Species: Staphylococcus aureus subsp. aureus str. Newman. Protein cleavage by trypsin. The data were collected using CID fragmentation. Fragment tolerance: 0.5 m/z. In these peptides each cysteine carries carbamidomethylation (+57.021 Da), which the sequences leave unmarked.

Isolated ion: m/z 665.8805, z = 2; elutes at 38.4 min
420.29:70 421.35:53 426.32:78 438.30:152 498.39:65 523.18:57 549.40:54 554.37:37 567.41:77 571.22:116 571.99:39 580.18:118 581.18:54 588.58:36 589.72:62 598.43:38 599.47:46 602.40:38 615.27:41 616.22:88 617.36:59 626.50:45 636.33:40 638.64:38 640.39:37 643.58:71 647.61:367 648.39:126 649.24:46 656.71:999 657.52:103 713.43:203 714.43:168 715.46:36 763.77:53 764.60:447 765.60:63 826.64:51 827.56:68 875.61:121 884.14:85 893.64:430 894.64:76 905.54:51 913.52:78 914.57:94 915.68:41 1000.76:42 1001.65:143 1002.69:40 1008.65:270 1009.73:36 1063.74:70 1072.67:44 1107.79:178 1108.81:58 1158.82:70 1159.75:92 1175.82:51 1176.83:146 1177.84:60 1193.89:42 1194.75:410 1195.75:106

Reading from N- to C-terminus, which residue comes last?
It is lysine (K).

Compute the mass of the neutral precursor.
The value is 1329.746 Da, the product of (m/z − 1.00728) and 2.

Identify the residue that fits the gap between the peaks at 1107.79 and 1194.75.
The peaks are 86.96 apart, matching serine (S) with residue mass 87.03.

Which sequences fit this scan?
K[Label:13C(6)15N(2)]SVDEPLQTGIK[Label:13C(6)15N(2)]
Match confidence: 99%
Alternatives: none in contention

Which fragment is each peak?
420.29 b4-H2O; 426.32 y4; 438.30 b4; 549.40 b5-H2O; 567.41 b5; 656.71 precursor-H2O²⁺; 764.60 y7; 765.60 y7+i; 875.61 y8-H2O; 893.64 y8; 894.64 y8+i; 905.54 b8; 1008.65 y9; 1009.73 y9+i; 1063.74 b10; 1107.79 y10; 1108.81 y10+i; 1158.82 b11-H2O; 1159.75 b11-NH3; 1176.83 b11; 1177.84 b11+i; 1194.75 y11; 1195.75 y11+i

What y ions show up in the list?
y4, y7, y8, y9, y10 and y11.

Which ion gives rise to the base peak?
The peak at m/z 656.71 belongs to precursor-H2O²⁺, i.e. the whole peptide after loss of water.

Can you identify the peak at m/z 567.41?
m/z 567.41 is b5: the first 5 residues (KSVDE), charge 1+.

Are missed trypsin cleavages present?
None were missed.